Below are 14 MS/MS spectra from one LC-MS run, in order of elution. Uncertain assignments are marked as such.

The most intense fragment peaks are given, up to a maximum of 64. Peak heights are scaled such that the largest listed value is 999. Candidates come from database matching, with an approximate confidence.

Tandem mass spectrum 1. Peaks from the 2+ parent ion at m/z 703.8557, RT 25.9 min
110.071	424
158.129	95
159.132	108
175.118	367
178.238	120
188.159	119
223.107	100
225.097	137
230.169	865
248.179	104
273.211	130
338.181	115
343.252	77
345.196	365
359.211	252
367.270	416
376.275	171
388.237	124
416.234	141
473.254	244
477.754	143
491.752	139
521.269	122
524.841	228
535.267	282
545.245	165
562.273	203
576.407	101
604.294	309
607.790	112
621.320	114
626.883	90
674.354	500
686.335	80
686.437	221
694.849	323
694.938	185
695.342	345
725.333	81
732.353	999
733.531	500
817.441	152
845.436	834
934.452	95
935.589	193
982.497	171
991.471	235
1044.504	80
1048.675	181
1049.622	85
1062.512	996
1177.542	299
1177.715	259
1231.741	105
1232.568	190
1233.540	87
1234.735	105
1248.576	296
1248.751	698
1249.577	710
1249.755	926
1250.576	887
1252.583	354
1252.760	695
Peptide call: (tmt)-DAGMQLHSYR
Reliability: 0.75
Other candidates: nothing close
Fragment matches:
110.071: immonium H
175.118: y1
230.169: tag ion
338.181: y2
345.196: b1
388.237: a2
416.234: b2
473.254: b3
491.752: b7(2+)
535.267: b8(2+)
545.245: y4-NH3
562.273: y4
604.294: b4
607.790: b9-H2O(2+)
694.849: precursor-H2O(2+)
695.342: precursor-NH3(2+)
732.353: b5
817.441: a6
845.436: b6
934.452: y7
982.497: b7
991.471: y8
1044.504: y9-H2O
1062.512: y9

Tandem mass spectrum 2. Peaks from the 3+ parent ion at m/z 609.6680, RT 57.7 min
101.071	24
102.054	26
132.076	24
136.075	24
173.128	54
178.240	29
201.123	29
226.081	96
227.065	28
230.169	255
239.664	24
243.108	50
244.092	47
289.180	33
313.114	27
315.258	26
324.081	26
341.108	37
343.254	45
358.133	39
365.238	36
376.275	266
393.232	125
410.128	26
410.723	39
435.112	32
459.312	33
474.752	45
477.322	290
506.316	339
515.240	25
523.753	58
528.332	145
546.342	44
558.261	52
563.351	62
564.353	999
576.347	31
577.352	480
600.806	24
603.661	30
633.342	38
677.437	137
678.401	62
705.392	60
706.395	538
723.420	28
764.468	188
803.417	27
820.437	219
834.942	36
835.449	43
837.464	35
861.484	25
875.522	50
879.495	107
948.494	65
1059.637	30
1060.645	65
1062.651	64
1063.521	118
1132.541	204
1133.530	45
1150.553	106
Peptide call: (tmt)-LGIM(ox)C(cam)QN(deam)SISTK(tmt)
Reliability: 0.75
Other candidates: (tmt)-LGIM(ox)C(cam)QNSISTK(tmt) isolated at M+1 0.10
The 1 Da shift has two readings: isotope or deamidation.
Fragment matches (best match):
101.071: immonium Q
173.128: internal-SI-CO
201.123: internal-SI
230.169: tag ion
244.092: internal-QN(deam)
315.258: a1
343.254: b1
376.275: y1
459.312: y2-H2O
477.322: y2
546.342: y3-H2O
564.353: y3
603.661: precursor-H2O(3+)
677.437: y4
764.468: y5
861.484: y6-H2O
879.495: y6

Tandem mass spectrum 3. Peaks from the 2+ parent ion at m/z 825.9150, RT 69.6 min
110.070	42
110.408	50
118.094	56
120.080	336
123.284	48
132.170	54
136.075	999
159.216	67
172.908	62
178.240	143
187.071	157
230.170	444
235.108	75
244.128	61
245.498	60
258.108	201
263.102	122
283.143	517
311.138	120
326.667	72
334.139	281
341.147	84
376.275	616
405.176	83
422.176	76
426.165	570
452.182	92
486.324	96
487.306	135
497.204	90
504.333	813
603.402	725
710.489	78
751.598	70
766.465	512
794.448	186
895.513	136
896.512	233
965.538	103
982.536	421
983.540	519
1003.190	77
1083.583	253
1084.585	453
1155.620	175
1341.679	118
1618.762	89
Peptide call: YFDAATSEYVQK(tmt)
Reliability: 0.99
Other candidates: nothing close
Calculated monoisotopic mass: 1649.8140 Da
Bond coverage: 10 of 11
Fragment matches:
120.080: immonium F
136.075: immonium Y
187.071: internal-DA
230.170: tag ion
235.108: internal-FD-CO
244.128: internal-AAT
258.108: internal-DAA
263.102: internal-FD
283.143: a2
311.138: b2
334.139: internal-FDA
376.275: y1
405.176: internal-FDAA
426.165: b3
486.324: y2-H2O
487.306: y2-NH3
497.204: b4
504.333: y2
603.402: y3
766.465: y4
895.513: y5
982.536: y6
983.540: y6 M+1
1083.583: y7

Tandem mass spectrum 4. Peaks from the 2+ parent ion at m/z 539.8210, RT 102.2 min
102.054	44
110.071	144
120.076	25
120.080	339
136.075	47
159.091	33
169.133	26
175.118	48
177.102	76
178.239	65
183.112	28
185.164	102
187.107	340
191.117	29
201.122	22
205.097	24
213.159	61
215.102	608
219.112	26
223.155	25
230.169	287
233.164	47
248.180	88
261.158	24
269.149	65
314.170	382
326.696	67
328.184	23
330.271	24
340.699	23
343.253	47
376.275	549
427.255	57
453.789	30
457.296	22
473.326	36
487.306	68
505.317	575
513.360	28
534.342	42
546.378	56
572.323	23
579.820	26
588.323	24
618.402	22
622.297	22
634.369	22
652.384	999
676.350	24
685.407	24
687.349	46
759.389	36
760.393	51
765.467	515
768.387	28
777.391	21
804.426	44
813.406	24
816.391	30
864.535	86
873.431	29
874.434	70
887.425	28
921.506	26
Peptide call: DVVLFEK(tmt)
Reliability: 0.98
Other candidates: nothing close
Calculated monoisotopic mass: 1077.6273 Da
Bond coverage: 5 of 6
Fragment matches:
102.054: immonium E
120.080: immonium F
185.164: internal-VL-CO
187.107: a2
213.159: internal-VL
215.102: b2
230.169: tag ion
233.164: internal-LF-CO
261.158: internal-LF
314.170: b3
376.275: y1
427.255: b4
487.306: y2-H2O
505.317: y2
634.369: y3-H2O
652.384: y3
765.467: y4
864.535: y5

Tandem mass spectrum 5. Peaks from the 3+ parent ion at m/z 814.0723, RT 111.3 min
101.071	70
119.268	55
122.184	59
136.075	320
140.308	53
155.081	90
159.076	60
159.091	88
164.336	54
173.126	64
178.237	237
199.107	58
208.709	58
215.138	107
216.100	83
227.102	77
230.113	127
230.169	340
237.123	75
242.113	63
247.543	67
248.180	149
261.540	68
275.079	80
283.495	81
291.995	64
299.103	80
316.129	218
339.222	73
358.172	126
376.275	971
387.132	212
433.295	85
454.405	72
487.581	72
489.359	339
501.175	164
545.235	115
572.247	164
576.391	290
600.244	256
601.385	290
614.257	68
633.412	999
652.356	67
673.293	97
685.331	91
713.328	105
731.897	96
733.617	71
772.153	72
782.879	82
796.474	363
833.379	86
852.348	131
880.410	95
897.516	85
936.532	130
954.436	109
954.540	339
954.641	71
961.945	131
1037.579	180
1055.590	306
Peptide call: WETQQPEC(cam)GGVLTGTYGSIK(tmt)
Reliability: 0.99
Other candidates: nothing close
Calculated monoisotopic mass: 2439.1943 Da
Bond coverage: 11 of 19
Fragment matches:
101.071: immonium Q
136.075: immonium Y
159.076: internal-TG
159.091: immonium W
199.107: internal-PE-CO
215.138: internal-LT
227.102: internal-PE
230.113: internal-TQ
230.169: tag ion
275.079: internal-C(cam)GG
316.129: b2
358.172: internal-TQQ
376.275: y1
387.132: internal-PEC(cam)
489.359: y2
501.175: internal-PEC(cam)GG
545.235: b4
576.391: y3
600.244: internal-PEC(cam)GGV
633.412: y4
673.293: b5
796.474: y5
897.516: y6
936.532: y7-H2O
954.540: y7
1037.579: y8-H2O
1055.590: y8

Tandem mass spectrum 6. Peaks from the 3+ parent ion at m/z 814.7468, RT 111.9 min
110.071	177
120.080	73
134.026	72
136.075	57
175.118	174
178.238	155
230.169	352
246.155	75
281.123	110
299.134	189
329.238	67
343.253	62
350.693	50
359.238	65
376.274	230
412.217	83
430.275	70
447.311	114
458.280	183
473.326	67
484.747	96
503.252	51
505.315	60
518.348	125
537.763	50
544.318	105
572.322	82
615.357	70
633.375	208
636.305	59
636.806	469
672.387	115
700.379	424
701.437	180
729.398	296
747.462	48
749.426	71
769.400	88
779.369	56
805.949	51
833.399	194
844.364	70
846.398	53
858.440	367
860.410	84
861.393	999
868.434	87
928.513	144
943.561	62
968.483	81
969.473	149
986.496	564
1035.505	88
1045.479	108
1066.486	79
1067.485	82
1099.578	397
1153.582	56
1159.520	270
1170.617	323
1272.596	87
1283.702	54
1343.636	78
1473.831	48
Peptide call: (tmt)-IDNQC(cam)PSN(deam)LAIQENANALAR
Reliability: 0.55
Other candidates: nothing close
Fragment matches:
175.118: y1
230.169: tag ion
246.155: y2
343.253: b1
359.238: y3
430.275: y4
458.280: b2
484.747: y9-H2O(2+)
544.318: y5
572.322: b3
615.357: y6
672.387: a4
700.379: b4
729.398: y7
858.440: y8
860.410: b5
968.483: y9-H2O
969.473: y9-NH3
986.496: y9
1099.578: y10
1153.582: y11-NH3
1159.520: b8
1170.617: y11
1272.596: b9
1283.702: y12
1343.636: b10

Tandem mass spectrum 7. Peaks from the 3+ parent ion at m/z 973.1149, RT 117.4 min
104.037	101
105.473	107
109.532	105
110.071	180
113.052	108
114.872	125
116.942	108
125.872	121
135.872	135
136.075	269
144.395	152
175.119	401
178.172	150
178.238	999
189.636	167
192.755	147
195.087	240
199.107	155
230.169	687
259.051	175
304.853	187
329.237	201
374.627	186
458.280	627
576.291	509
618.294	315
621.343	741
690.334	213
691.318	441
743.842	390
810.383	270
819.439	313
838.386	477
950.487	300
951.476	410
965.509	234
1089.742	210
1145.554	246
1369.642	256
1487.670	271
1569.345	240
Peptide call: (tmt)-VEYPTM(ox)YSTDPENGHLFN(deam)C(cam)IQR
Reliability: 0.60
Other candidates: (tmt)-VEYPTMYSTDP(ox)ENGHLFN(deam)C(cam)IQR 0.30
The fragments leave the site open.
Fragment matches (best match):
110.071: immonium H
136.075: immonium Y
175.119: y1
195.087: internal-GH
199.107: internal-PT
230.169: tag ion
329.237: b1
458.280: b2
576.291: y4
621.343: b3
691.318: y5
819.439: b5
838.386: y6
951.476: y7
1145.554: y9

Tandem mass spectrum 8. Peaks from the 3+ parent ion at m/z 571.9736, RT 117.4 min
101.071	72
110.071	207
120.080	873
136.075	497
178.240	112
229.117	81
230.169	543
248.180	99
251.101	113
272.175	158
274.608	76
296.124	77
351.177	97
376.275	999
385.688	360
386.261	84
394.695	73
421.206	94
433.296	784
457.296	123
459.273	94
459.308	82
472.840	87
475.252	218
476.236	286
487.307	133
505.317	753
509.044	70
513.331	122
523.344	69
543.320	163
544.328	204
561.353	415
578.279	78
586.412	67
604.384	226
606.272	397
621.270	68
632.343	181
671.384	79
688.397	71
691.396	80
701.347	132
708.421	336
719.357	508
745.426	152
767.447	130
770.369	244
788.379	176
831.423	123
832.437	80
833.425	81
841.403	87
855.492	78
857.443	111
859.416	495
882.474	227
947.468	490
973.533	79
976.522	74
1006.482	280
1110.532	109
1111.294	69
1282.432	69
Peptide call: (tmt)-MN(deam)PQSAFFQGK(tmt)
Reliability: 0.85
Other candidates: (tmt)-MNPQ(deam)SAFFQGK(tmt) 0.10
The fragments leave the site open.
Calculated monoisotopic mass: 1712.8962 Da
Bond coverage: 8 of 10
Fragment matches (best match):
101.071: immonium Q
120.080: immonium F
230.169: tag ion
376.275: y1
433.296: y2
476.236: b2
544.328: y3-NH3
561.353: y3
691.396: y4-NH3
701.347: b4
708.421: y4
770.369: b5-H2O
788.379: b5
831.423: a6
841.403: b6-H2O
855.492: y5
859.416: b6
1006.482: b7

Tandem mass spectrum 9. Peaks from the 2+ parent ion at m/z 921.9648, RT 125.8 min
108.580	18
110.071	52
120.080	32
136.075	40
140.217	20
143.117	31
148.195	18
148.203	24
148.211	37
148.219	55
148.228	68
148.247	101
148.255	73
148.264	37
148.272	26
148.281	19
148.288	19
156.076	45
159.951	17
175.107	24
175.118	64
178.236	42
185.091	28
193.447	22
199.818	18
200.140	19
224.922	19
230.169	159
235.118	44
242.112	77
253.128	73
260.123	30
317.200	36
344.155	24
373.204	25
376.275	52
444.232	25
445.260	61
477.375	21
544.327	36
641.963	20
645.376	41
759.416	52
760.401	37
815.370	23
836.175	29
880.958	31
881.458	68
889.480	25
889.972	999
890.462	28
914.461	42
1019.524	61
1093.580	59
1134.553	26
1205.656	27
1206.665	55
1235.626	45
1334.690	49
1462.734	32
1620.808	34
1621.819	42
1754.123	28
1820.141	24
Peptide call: (tmt)-SQVTN(deam)YLGIEWM(ox)R
Reliability: 0.50
Other candidates: nothing close
Fragment matches:
136.075: immonium Y
175.118: y1
230.169: tag ion
317.200: b1
444.232: y3-CH4SO
445.260: b2
544.327: b3
645.376: b4
760.401: b5
1019.524: b7-NH3
1093.580: b8
1134.553: y9-CH4SO
1206.665: b9
1462.734: y12-CH4SO

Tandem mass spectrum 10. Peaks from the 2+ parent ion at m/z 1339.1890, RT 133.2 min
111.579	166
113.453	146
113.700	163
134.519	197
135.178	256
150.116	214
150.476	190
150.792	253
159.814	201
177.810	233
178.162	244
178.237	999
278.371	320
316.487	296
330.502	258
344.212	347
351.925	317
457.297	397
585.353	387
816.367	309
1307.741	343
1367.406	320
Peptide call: (tmt)-NLIDSM(ox)DQTAFAGFSFVNPK(tmt) isolated at M+1
Reliability: 0.50
Other candidates: nothing close
Fragment matches:
344.212: b1
457.297: b2

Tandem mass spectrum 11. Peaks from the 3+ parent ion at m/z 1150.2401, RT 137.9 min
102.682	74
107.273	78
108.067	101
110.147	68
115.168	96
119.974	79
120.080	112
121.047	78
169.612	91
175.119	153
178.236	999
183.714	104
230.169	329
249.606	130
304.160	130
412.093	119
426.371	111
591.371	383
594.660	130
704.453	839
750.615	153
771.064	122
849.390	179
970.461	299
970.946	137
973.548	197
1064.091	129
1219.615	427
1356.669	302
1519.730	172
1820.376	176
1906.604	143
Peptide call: (tmt)-IFTLPGDC(cam)LVYPAHDYHGLTVSTVEEER isolated at M+1
Reliability: 0.90
Other candidates: nothing close
Calculated monoisotopic mass: 3446.7019 Da
Bond coverage: 10 of 27
Fragment matches:
120.080: immonium F
175.119: y1
230.169: tag ion
304.160: y2
591.371: b3
704.453: b4
849.390: y7
970.461: y17(2+)
973.548: b7
1219.615: y11
1356.669: y12
1519.730: y13

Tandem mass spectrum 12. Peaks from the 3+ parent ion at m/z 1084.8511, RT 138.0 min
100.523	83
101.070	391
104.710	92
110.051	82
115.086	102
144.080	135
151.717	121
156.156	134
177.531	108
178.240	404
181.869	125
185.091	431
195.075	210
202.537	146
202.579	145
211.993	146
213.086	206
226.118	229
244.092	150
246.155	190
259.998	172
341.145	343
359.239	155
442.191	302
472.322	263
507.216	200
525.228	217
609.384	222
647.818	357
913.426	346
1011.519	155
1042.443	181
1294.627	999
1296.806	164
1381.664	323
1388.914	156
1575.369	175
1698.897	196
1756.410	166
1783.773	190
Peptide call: DPQTTQELLTTLQDASESPGENC(cam)QHLLAR
Reliability: 0.90
Other candidates: nothing close
Calculated monoisotopic mass: 3251.5364 Da
Bond coverage: 11 of 28
Fragment matches:
101.070: immonium Q
185.091: a2
195.075: b2-H2O
213.086: b2
226.118: internal-PQ
244.092: internal-QD
246.155: y2
341.145: b3
359.239: y3
442.191: b4
472.322: y4
525.228: b5-H2O
609.384: y5
647.818: y11(2+)
913.426: b8
1011.519: y8
1294.627: y11
1381.664: y12

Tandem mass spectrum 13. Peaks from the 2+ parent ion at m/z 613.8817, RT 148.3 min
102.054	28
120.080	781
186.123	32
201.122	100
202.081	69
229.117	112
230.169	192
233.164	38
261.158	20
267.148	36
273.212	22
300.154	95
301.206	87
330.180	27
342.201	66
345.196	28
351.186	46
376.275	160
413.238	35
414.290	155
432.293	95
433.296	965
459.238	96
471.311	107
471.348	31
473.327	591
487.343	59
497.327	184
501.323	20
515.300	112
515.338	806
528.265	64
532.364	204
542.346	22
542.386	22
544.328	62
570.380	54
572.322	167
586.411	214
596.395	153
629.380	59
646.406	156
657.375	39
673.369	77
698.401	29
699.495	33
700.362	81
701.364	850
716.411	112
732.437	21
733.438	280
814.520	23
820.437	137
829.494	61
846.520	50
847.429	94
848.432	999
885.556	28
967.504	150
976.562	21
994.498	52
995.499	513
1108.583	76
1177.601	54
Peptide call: DILADLIPK(tmt)
Reliability: 0.90
Other candidates: nothing close
Calculated monoisotopic mass: 1225.7485 Da
Bond coverage: 7 of 8
Fragment matches:
201.122: a2
229.117: b2
230.169: tag ion
342.201: b3
376.275: y1
413.238: b4
473.327: y2
528.265: b5
586.411: y3
699.495: y4
814.520: y5
885.556: y6

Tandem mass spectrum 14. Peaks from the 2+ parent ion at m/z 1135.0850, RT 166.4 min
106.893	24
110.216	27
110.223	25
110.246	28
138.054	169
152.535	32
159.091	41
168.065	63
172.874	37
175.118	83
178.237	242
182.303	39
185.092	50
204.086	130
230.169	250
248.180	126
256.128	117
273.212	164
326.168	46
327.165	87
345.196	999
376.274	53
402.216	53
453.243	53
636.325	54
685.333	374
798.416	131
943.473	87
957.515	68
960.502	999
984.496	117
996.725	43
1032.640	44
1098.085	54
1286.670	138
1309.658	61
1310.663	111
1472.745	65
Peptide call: (tmt)-N(deam)GPADIWPLDPLNGAWFR
Reliability: 0.90
Other candidates: nothing close
Calculated monoisotopic mass: 2268.1530 Da
Bond coverage: 8 of 17
Fragment matches:
159.091: immonium W
175.118: y1
230.169: tag ion
326.168: internal-PLD
345.196: b1
402.216: b2
453.243: internal-PLNGA
636.325: y5
685.333: b5
798.416: b6
943.473: y8-NH3
960.502: y8
984.496: b7
1309.658: b10

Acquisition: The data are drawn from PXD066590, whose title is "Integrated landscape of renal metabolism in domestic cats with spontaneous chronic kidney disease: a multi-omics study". Sample origin: Felis catus. Conditions of this sample: material: kidney cortex. The protein sample was treated with trypsin for digestion. The mass spectrometer was Orbitrap Fusion Lumos.